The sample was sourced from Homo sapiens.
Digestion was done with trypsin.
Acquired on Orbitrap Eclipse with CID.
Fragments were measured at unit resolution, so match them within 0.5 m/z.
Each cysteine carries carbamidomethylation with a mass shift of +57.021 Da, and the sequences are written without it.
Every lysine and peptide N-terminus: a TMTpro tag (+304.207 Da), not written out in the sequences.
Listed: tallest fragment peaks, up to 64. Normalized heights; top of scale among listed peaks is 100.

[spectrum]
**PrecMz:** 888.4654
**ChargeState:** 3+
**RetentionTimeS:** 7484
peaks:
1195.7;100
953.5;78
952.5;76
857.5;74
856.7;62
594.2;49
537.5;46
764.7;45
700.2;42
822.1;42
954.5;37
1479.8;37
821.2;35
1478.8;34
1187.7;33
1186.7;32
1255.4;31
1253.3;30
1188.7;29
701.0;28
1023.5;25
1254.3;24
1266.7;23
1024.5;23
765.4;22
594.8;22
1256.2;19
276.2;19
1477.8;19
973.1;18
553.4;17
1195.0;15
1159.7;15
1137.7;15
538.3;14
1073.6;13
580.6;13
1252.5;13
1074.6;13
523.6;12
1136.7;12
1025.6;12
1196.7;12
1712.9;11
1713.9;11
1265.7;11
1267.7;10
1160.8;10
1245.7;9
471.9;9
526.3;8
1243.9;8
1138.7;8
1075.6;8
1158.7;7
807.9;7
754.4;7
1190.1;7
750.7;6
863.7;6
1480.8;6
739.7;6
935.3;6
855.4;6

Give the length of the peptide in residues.
Length: 21 residues.

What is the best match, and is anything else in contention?
GRPVPMMIPDELAPTYSLDTR - 0.99

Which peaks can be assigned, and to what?
952.5 -> y8+ | 856.7 -> b13++ | 594.2 -> b8++ | 537.5 -> b7++ | 764.7 -> b11++ | 700.2 -> b10++ | 821.2 -> b12++ | 1186.7 -> b8+ | 1023.5 -> y9+ | 1266.7 -> b9-NH3+ | 276.2 -> y2+ | 1477.8 -> y13+ | 1195.0 -> b19++ | 1073.6 -> b7+ or y19++ | 1136.7 -> y10+ | 1265.7 -> y11+ | 1267.7 -> b9-NH3+ isotope | 471.9 -> b6++ | 1158.7 -> a8+ | 754.4 -> y6+ | 739.7 -> y13++ | 935.3 -> y8-NH3+ | 855.4 -> y7+

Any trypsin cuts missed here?
Zero missed sites.

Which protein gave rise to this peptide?
Echinoderm microtubule-associated protein-like 2 (EML2, O95834), residues 27 to 47.

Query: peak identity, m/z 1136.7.
m/z 1136.7 is assigned as y10+, that is, the last 10 residues (LAPTYSLDTR), charge 1+.

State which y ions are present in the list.
y2, y6, y7, y8, y9, y10, y11 and y13.